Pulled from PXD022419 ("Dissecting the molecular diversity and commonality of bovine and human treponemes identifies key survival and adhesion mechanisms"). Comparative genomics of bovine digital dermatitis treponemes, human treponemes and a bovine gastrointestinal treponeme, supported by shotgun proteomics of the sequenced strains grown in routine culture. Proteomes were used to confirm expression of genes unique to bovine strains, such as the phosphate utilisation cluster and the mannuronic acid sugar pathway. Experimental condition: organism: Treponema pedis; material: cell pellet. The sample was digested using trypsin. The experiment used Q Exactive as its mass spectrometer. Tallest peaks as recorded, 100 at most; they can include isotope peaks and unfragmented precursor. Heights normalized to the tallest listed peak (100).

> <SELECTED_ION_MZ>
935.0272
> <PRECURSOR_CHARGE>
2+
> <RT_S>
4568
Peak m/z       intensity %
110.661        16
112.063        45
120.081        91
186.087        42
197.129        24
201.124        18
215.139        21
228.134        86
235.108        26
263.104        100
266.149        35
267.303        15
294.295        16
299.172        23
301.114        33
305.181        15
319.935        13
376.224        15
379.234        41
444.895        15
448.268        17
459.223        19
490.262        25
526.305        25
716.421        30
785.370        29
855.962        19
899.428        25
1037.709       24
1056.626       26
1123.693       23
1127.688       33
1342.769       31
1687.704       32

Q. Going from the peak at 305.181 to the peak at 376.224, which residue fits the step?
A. The spacing comes out at 71.043. That corresponds to alanine (A), residue mass 71.037.

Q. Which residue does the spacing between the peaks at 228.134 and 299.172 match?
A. A gap of 71.038 fits alanine (A), residue mass 71.037.

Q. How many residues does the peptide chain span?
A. 18 residues.

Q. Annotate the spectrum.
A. 201.124 [y(2)-NH3]; 228.134 [b(2)]; 299.172 [b(3)]; 301.114 [int(NAD)]; 305.181 [y(3)]; 376.224 [y(4)]; 490.262 [y(5)]; 716.421 [y(7)]; 1056.626 [y(10)]; 1127.688 [y(11)]; 1342.769 [y(13)]

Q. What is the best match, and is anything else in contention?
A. LNADLNTALNLILNASAK [high]

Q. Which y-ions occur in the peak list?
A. y3, y4, y5, y7, y10, y11 and y13.

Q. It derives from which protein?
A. DUF4139 domain-containing protein (TPE_0016, S6A7Q9, Treponema pedis), residues 180 to 197.